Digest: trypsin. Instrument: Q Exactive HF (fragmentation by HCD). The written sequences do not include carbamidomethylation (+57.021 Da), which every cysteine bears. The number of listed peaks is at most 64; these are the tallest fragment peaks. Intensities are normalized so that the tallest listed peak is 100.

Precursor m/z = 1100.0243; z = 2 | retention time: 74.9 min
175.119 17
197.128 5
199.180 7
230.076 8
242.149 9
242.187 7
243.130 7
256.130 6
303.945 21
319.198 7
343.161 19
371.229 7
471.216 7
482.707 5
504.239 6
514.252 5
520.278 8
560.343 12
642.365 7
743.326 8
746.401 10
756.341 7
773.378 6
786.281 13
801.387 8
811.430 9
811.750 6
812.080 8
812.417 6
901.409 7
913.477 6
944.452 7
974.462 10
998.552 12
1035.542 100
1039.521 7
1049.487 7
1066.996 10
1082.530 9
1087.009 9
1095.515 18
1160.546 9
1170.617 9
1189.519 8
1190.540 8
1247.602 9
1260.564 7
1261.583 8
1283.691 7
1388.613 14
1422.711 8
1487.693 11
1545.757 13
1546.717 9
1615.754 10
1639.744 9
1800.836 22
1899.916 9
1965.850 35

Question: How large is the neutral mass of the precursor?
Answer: 2198.034 Da, where the mass equals 2 times (m/z − 1.00728).

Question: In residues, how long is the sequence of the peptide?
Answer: It contains 20 residues.

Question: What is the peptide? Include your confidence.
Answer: NDLQLQVQAEAEGLADAEER (firm, 99%)

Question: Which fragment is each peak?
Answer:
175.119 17 y1
197.128 5 ?
199.180 7 ?
230.076 8 b2
242.149 9 ?
242.187 7 ?
243.130 7 ?
256.130 6 ?
303.945 21 ?
319.198 7 ?
343.161 19 b3
371.229 7 ?
471.216 7 b4
482.707 5 ?
504.239 6 y4
514.252 5 ?
520.278 8 ?
560.343 12 ?
642.365 7 ?
743.326 8 ?
746.401 10 ?
756.341 7 ?
773.378 6 ?
786.281 13 ?
801.387 8 ?
811.430 9 b7
811.750 6 ?
812.080 8 ?
812.417 6 ?
901.409 7 ?
913.477 6 ?
944.452 7 ?
974.462 10 ?
998.552 12 ?
1035.542 100 ?
1039.521 7 ?
1049.487 7 ?
1066.996 10 ?
1082.530 9 ?
1087.009 9 ?
1095.515 18 ?
1160.546 9 ?
1170.617 9 ?
1189.519 8 y11
1190.540 8 ?
1247.602 9 ?
1260.564 7 y12
1261.583 8 ?
1283.691 7 ?
1388.613 14 y13
1422.711 8 ?
1487.693 11 y14
1545.757 13 ?
1546.717 9 ?
1615.754 10 y15
1639.744 9 ?
1800.836 22 ?
1899.916 9 ?
1965.850 35 ?

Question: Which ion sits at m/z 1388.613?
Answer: The annotation at m/z 1388.613 is y13, which stands for the last 13 residues (QAEAEGLADAEER), charge 1+.

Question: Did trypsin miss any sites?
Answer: The peptide contains none.